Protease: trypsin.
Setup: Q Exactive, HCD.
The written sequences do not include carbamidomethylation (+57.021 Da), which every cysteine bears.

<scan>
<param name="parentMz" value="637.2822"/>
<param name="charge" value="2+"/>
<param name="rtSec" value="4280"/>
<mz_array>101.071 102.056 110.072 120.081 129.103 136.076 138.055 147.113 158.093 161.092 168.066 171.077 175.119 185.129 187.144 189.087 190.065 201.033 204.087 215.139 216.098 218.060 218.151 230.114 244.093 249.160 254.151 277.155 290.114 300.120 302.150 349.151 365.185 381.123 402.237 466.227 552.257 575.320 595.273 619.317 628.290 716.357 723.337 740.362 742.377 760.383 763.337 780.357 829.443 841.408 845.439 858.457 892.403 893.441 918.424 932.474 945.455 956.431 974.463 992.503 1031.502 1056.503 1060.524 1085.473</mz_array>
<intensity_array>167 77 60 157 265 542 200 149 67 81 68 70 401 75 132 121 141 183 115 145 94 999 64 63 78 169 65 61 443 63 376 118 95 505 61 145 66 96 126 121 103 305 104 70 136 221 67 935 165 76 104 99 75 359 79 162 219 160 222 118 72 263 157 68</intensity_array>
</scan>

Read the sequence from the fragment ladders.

At charge 2+, a precursor m/z of 637.2822 gives a neutral mass of 1272.550 Da.

y series read C-terminus first; origin at water plus a proton (19.018):
y1 147.113: +128.095 = K
y2 218.151: +71.038 = A
y3 365.185: +147.034 = M(+15.99)
y5 595.273: +230.088 = a gap (could be E + T, in either order)
y6 723.337: +128.064 = Q
y7 780.357: +57.020 = G
y8 893.441: +113.084 = L/I
y9 1056.503: +163.062 = Y
Gap from the last y ion to MH+: 217.05 = a gap (could be C(+57.02) + G, in either order)

Starting from a proton (1.007), the b series reads from the N-terminus:
b2 218.060: +217.053 = a gap (could be C(+57.02) + G, in either order)
b3 381.123: +163.063 = Y

Result: {217.053}YLGQ{230.088}M(+15.99)AK, incomplete where a mass is shown. I and L are not distinguished.

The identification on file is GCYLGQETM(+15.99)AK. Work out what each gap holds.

- GC(+57.02): calculated 217.052, observed 217.053
- ET: calculated 230.090, observed 230.088
Total: 1272.548 Da calculated, 1272.550 Da from the precursor.

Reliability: very high
Fragment annotation:
101.071 Q immonium
102.056 E immonium
129.103 y1-H2O
136.076 Y immonium
147.113 y1
190.065 a2
218.060 b2
218.151 y2
365.185 y3
381.123 b3
402.237 y4-CH4SO
595.273 y5
716.357 y7-CH4SO
723.337 y6
763.337 y7-NH3
780.357 y7
829.443 y8-CH4SO
893.441 y8
992.503 y9-CH4SO
1056.503 y9